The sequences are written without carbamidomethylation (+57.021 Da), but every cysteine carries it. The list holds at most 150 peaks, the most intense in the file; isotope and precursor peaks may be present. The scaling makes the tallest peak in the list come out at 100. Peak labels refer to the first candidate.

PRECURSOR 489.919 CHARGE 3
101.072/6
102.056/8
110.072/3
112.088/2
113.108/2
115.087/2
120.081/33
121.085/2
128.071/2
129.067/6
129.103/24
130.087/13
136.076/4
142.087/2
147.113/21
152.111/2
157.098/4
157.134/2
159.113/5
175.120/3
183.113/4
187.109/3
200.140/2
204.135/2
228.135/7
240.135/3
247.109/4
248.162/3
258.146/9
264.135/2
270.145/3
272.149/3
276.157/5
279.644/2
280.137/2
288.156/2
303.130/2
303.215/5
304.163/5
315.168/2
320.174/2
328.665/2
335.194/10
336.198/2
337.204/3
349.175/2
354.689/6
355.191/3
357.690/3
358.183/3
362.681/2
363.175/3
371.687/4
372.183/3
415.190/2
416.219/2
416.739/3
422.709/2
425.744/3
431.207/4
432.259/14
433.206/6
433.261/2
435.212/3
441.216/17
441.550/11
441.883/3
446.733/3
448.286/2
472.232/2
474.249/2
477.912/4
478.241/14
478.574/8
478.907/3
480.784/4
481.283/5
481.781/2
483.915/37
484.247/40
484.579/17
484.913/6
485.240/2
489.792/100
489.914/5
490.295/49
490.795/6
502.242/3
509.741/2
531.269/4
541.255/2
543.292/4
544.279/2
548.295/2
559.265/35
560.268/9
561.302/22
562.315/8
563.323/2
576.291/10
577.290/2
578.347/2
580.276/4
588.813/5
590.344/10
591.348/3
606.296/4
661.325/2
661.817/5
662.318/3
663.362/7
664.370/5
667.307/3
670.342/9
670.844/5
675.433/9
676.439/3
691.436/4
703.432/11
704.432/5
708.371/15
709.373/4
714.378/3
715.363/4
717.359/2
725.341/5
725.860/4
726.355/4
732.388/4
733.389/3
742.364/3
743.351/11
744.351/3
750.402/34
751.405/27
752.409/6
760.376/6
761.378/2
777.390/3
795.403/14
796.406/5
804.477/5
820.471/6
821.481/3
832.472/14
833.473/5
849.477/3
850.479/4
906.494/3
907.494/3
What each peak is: 147.113 = y1 +K; 303.215 = y2 +R; 152.111 = y2 2+; 432.259 = y3 +E; 561.302 = y4 +E; 708.371 = y5 +F; 354.689 = y5 2+; 795.403 = y6 +S; 446.733 = y7 2+ +P; 588.813 = y10 2+ +RAG; 670.342 = y11 2+ +Y; 576.291 = b5; 760.376 = b7 +PS; 661.325 = b11 2+; 129.103 = y1-H2O; 130.087 = y1-NH3; 543.292 = y4-H2O; 544.279 = y4-NH3; 272.149 = y4-H2O 2+; 777.390 = y6-H2O; 431.207 = b3-NH3; 502.242 = b4-NH3; 559.265 = b5-NH3; 279.644 = b5-H2O 2+; 280.137 = b5-NH3 2+; 328.665 = b6-NH3 2+; 742.364 = b7-H2O; 743.351 = b7-NH3; 371.687 = b7-H2O 2+; 372.183 = b7-NH3 2+; 509.741 = b9-H2O 2+; 101.072 = a1; 264.135 = a2; 548.295 = a5; 483.915 = precursor-H2O 3+; 484.247 = precursor-NH3 3+; 320.174 = YR internal; 102.056 = imm E; 112.088 = imm R-NH3; 120.081 = imm F; 136.076 = imm Y; 121.085 = imm F isotope; 355.191 = y5 2+ isotope; 433.261 = y3 isotope; 484.579 = precursor-NH3 3+ isotope; 484.913 = precursor-NH3 3+ 2nd isotope; 560.268 = b5-NH3 isotope; 577.290 = b5 isotope; 670.844 = y11 2+ isotope; 709.373 = y5 isotope; 744.351 = b7-NH3 isotope; 761.378 = b7 isotope; 796.406 = y6 isotope
Assignment: QYRAGPSFEERK, probability 99%
Modifications: none | Explained intensity: 42% | Bond coverage: 9 of 11 | From protein: Probable ATP-dependent RNA helicase DDX27 (DDX27, Q96GQ7) | Location: 731-742 | Taxon: Homo sapiens | Observed mass: 1466.735 Da | Order not fixed by the main ion series: R3-G5
Looks chimeric with: AGVSTNISTK (2+), giving 129.067 = b2; 228.135 = b3; 248.162 = y2; 315.168 = b4; 335.194 = y3; 416.219 = b5; 750.402 = y7; 849.477 = y8; 906.494 = y9

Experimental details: organism=Homo sapiens. Recorded for this sample: method: Q Exactive, LC-MS/MS. Proteins were digested with trypsin. The spectra were recorded with HCD fragmentation.